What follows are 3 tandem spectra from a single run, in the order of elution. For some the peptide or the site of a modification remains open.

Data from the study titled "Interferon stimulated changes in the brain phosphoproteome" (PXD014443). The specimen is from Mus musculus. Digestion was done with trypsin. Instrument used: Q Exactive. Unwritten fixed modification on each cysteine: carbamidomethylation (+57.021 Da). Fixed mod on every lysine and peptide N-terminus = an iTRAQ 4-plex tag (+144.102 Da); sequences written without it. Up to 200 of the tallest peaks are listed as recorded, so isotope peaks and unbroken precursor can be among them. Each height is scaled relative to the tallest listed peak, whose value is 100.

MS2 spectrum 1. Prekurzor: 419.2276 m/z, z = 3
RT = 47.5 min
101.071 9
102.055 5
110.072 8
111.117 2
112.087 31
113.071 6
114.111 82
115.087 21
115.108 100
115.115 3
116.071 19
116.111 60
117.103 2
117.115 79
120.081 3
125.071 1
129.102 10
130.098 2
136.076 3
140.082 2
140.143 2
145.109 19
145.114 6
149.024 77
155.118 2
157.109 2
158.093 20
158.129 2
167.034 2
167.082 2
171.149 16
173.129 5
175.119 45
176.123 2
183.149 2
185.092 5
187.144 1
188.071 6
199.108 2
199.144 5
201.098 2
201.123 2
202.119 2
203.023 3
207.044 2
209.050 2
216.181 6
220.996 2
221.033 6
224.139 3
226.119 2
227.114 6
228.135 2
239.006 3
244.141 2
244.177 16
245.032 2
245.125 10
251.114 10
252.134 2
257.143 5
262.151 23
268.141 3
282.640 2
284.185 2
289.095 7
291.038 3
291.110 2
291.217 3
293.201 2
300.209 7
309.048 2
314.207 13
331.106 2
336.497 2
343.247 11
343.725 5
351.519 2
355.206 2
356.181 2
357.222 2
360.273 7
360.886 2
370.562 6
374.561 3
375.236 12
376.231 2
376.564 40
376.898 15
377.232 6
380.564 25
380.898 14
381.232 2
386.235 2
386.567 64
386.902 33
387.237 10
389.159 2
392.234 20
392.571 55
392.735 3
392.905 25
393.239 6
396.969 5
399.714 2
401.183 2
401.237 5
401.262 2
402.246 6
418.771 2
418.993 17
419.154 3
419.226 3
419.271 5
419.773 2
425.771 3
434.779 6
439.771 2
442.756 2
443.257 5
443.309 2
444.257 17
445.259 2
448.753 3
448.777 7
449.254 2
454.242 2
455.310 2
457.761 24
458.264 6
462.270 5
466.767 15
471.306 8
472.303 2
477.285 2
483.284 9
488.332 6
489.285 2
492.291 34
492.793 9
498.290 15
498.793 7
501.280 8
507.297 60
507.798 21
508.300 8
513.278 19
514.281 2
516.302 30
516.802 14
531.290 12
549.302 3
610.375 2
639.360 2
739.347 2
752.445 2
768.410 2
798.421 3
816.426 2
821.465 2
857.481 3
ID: VVQRS[Phospho]SLSR
Probability: 0.60
Lower-ranked matches: VVQRSS[Phospho]LSR, 0.40
These differ only in where the modification sits.
Matched peaks (first sequence): [(101.071, "imm(Q)"), (112.087, "imm(R-NH3)"), (114.111, "reporter"), (115.108, "reporter"), (115.115, "reporter"), (116.111, "reporter"), (117.103, "reporter"), (117.115, "reporter"), (145.109, "cleaved tag"), (157.109, "y1-H2O"), (158.093, "y1-NH3"), (175.119, "y1"), (176.123, "y1 iso1"), (216.181, "a1"), (244.141, "y2-H2O"), (244.177, "b1"), (245.125, "y2-NH3"), (262.151, "y2"), (314.207, "b4^2+"), (343.247, "b2"), (357.222, "y3-H2O"), (375.236, "y3"), (386.567, "precursor-H3PO4^3+"), (386.902, "precursor-H3PO4^3+ iso1"), (387.237, "precursor-H3PO4^3+ iso2"), (392.234, "b6-H3PO4^2+"), (392.735, "b6-H3PO4^2+ iso1"), (419.226, "precursor^3+"), (443.309, "a3"), (444.257, "y4-H2O"), (445.259, "y4-H2O iso1"), (448.777, "b7-H3PO4^2+"), (457.761, "y8-H3PO4^2+"), (458.264, "y8-H3PO4^2+ iso1"), (462.270, "y4"), (471.306, "b3"), (492.291, "b8-H3PO4^2+"), (492.793, "b8-H3PO4^2+ iso1"), (531.290, "y5-H3PO4"), (610.375, "b4-NH3")]

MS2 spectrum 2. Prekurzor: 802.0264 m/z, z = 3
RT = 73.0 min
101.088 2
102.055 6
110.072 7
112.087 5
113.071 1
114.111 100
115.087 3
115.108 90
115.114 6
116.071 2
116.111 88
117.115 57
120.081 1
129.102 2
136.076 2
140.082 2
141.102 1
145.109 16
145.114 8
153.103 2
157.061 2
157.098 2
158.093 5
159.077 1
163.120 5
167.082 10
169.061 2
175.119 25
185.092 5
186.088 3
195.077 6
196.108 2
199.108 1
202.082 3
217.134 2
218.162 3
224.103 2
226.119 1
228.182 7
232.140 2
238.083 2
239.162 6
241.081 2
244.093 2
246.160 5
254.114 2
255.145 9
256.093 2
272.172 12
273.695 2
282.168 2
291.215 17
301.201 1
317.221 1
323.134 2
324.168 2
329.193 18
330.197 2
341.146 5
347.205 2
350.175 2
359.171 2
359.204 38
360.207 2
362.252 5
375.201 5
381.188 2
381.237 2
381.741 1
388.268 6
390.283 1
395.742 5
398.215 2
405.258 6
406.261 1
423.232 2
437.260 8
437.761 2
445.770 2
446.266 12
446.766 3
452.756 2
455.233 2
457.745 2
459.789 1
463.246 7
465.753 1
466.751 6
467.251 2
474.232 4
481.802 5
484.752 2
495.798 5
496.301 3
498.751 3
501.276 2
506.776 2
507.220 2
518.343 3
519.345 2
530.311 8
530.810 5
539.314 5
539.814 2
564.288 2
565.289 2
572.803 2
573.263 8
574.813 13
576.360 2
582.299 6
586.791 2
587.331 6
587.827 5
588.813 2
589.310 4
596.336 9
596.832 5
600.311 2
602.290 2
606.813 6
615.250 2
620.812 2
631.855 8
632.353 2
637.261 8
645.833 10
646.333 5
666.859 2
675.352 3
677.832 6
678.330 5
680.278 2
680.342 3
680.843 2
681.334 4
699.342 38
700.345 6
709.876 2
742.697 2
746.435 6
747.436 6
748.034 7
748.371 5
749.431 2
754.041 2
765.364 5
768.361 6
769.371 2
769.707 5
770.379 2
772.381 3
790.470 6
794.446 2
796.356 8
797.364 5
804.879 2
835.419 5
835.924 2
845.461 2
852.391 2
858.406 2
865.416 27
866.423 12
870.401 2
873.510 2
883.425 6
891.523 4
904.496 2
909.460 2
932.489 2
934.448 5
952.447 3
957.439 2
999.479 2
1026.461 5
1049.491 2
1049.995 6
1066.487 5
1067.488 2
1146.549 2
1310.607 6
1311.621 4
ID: TEM[Oxidation]DKSPFNSPS[Phospho]PQDSPR
Probability: 0.80
Lower-ranked matches: TEM[Oxidation]DKSPFNS[Phospho]PSPQDSPR, 0.20
These differ only in where the modification sits.
Matched peaks (first sequence): [(102.055, "imm(E)"), (112.087, "imm(R-NH3)"), (114.111, "reporter"), (115.108, "reporter"), (115.114, "reporter"), (116.111, "reporter"), (117.115, "reporter"), (120.081, "imm(F)"), (145.109, "cleaved tag"), (158.093, "y1-NH3"), (175.119, "y1"), (218.162, "a1"), (246.160, "b1"), (255.145, "y2-NH3"), (272.172, "y2"), (341.146, "int PQD"), (347.205, "a2"), (350.175, "y6^2+"), (359.171, "int PFN"), (359.204, "y3"), (360.207, "y3 iso1"), (375.201, "b2"), (455.233, "b5^2+"), (474.232, "y4"), (498.751, "b6^2+"), (573.263, "b4-CH4SO"), (602.290, "y5"), (620.812, "b8^2+"), (637.261, "b4"), (677.832, "b9^2+"), (678.330, "b9^2+ iso1"), (681.334, "y6-H2O"), (699.342, "y6"), (700.345, "y6 iso1"), (768.361, "y7-H3PO4"), (769.371, "y7-H3PO4 iso1"), (770.379, "y7-H3PO4 iso2"), (796.356, "precursor-NH3^3+"), (835.419, "y14-H3PO4^2+"), (835.924, "y14-H3PO4^2+ iso1"), (845.461, "b5-CH4SO"), (865.416, "y8-H3PO4"), (866.423, "y8-H3PO4 iso1"), (909.460, "b5"), (932.489, "b6-CH4SO"), (952.447, "y9-H3PO4"), (1066.487, "y10-H3PO4"), (1067.488, "y10-H3PO4 iso1"), (1310.607, "y12-H3PO4"), (1311.621, "y12-H3PO4 iso1")]

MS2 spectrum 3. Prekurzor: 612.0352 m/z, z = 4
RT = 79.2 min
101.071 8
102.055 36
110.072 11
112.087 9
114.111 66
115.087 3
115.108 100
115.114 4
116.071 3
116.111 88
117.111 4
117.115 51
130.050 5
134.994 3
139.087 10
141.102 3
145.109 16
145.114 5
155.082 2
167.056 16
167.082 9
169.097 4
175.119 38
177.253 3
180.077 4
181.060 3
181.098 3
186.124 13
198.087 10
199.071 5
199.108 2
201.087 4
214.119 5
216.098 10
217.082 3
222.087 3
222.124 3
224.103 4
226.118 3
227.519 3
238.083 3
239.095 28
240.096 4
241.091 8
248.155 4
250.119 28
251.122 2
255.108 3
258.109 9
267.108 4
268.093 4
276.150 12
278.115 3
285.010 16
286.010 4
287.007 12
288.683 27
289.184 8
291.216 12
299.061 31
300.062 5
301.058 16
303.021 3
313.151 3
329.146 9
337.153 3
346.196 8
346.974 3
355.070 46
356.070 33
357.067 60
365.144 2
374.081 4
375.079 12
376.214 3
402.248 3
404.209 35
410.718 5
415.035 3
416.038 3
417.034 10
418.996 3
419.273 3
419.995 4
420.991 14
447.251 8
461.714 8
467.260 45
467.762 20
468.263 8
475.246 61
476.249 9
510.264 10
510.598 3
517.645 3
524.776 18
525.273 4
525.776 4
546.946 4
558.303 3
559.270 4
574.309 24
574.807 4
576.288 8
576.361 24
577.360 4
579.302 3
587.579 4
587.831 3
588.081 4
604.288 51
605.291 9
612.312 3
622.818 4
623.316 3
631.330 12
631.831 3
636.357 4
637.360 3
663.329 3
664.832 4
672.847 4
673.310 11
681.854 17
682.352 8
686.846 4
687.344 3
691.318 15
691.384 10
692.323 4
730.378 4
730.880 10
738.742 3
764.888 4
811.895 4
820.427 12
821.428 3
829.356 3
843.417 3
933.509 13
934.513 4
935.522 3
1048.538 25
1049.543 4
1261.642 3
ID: MQAESQS[Phospho]PTNVDLEDKER
Probability: 0.98
Matched peaks: [(101.071, "imm(Q)"), (102.055, "imm(E)"), (112.087, "imm(R-NH3)"), (114.111, "reporter"), (115.108, "reporter"), (115.114, "reporter"), (116.111, "reporter"), (117.111, "reporter"), (117.115, "reporter"), (145.109, "cleaved tag"), (175.119, "y1"), (181.098, "int PT-H2O"), (186.124, "int NV-CO"), (198.087, "int SQ-H2O"), (199.071, "int ES-H2O"), (199.108, "int PT"), (201.087, "int AE"), (214.119, "int NV"), (216.098, "int SQ"), (217.082, "int ES"), (248.155, "a1"), (276.150, "b1"), (288.683, "y3^2+"), (289.184, "y3^2+ iso1"), (313.151, "int PTN"), (329.146, "int QAE"), (346.196, "y4^2+"), (376.214, "a2"), (402.248, "int KE"), (404.209, "b2"), (410.718, "y5^2+"), (447.251, "a3"), (467.260, "y6^2+"), (467.762, "y6^2+ iso1"), (468.263, "y6^2+ iso2"), (475.246, "b3"), (476.249, "b3 iso1"), (524.776, "y7^2+"), (525.273, "y7^2+ iso1"), (525.776, "y7^2+ iso2"), (574.309, "y8^2+"), (574.807, "y8^2+ iso1"), (576.361, "y3"), (577.360, "y3 iso1"), (604.288, "b4"), (605.291, "b4 iso1"), (622.818, "y9-NH3^2+"), (623.316, "y9-NH3^2+ iso1"), (631.330, "y9^2+"), (631.831, "y9^2+ iso1"), (663.329, "a5"), (672.847, "y10-H2O^2+"), (673.310, "b5-H2O"), (681.854, "y10^2+"), (682.352, "y10^2+ iso1"), (691.318, "b5"), (691.384, "y4"), (692.323, "b5 iso1"), (730.378, "y11^2+"), (764.888, "y12-H3PO4^2+"), (820.427, "y5"), (821.428, "y5 iso1"), (933.509, "y6"), (934.513, "y6 iso1"), (935.522, "y6 iso2"), (1048.538, "y7"), (1049.543, "y7 iso1"), (1261.642, "y9")]